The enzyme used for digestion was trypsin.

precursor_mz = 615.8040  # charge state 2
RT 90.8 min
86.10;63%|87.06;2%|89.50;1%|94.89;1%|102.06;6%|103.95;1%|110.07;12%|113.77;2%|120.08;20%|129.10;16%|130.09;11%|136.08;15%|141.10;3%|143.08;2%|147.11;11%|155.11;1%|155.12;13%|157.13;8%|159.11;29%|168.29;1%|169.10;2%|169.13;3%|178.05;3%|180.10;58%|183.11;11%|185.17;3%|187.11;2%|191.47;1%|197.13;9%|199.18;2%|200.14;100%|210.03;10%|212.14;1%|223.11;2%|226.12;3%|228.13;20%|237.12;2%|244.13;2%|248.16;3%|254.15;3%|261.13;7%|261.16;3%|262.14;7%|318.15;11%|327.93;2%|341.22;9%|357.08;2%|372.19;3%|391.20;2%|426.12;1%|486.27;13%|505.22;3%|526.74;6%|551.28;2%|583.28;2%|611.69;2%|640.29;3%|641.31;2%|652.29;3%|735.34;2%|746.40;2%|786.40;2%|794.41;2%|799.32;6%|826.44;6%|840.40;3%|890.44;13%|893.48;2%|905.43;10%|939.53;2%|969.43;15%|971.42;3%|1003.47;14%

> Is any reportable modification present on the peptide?
No modification to report.

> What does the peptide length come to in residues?
Number of residues: 10.

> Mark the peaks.
86.10 is imm L/I | 87.06 is a1+ | 102.06 is imm E | 129.10 is y1-H2O+ | 130.09 is y1-NH3+ | 136.08 is imm Y | 147.11 is y1+ | 200.14 is a2+ | 228.13 is b2+ | 244.13 is y2-NH3+ | 261.16 is y2+ | 372.19 is y3-H2O+ | 391.20 is b3+ | 640.29 is y5+ | 840.40 is y7+ | 1003.47 is y8+

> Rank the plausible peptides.
NIYSLSYENK
Match confidence: secure
Probable co-eluting peptide: IM(ox)GLM(ox)FNEDK, charge 2, m/z 615.28; its peaks: 261.13 is b2+ | 262.14 is y2+ | 318.15 is b3+ | 505.22 is y4+ | 799.32 is y6+ | 969.43 is y8+